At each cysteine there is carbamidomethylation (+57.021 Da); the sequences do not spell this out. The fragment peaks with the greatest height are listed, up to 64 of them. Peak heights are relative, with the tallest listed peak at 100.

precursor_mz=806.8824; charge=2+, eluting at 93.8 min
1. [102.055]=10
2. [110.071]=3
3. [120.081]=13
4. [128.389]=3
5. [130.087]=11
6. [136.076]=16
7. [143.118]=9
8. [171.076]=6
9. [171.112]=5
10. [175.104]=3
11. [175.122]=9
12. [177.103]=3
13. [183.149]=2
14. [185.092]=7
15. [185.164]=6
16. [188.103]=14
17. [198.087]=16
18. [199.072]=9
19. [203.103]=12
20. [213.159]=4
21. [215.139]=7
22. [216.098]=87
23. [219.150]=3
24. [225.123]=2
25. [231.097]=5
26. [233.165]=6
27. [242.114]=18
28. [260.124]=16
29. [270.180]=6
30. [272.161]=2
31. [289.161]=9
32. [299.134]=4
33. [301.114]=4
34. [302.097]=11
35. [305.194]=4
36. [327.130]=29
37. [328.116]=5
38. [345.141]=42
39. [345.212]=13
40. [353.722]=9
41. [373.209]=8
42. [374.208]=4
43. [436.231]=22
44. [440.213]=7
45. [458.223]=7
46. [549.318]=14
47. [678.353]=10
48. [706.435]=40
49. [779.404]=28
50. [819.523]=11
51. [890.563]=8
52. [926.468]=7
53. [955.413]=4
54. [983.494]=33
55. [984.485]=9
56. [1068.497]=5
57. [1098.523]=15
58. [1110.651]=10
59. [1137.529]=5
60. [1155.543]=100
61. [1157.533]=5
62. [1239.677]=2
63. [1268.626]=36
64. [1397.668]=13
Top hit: NTEIGDGFTEIFNR - 0.99
Modifications: none
Formula: C70H105N19O25
Error: -1.6 ppm
Backbone bonds with an ion: 12 of 13
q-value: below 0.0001
Explained peaks: 1155.543 (y10+), 216.098 (b2+), 345.141 (b3+), 1268.626 (y11+), 983.494 (y8+), 327.130 (b3-H2O+), 779.404 (y6+), 436.231 (y3+), 198.087 (b2-H2O+), 1098.523 (y9+), 549.318 (y4+), 188.103 (a2+), 1397.668 (y12+), 120.081 (F immonium), 203.103 (internal-TE-CO), 678.353 (y5+), 102.055 (E immonium), 175.122 (y1+), 143.118 (internal-IG-CO), 199.072 (b2-NH3+), 289.161 (y2+), 458.223 (b4+), 926.468 (y7+), 440.213 (b4-H2O+), 1137.529 (y10-H2O+), 328.116 (b3-NH3+), 231.097 (internal-TE), 171.112 (internal-IG)

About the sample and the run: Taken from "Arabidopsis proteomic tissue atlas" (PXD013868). The sample material stems from Arabidopsis thaliana. Atlas of the proteome and phosphoproteome of 30 tissues of Arabidopsis thaliana Col-0, with protein complex profiling by size-exclusion chromatography in leaf, flower and root, and a seed protein chase experiment with cycloheximide or MG132 over 8 to 24 h. Each sample was deeply fractionated offline, so runs are fractions of samples. Conditions of this sample: strain: Columbia-0; genotype: wild type. Protease used: trypsin. Recorded with HCD fragmentation (instrument: Q Exactive HF).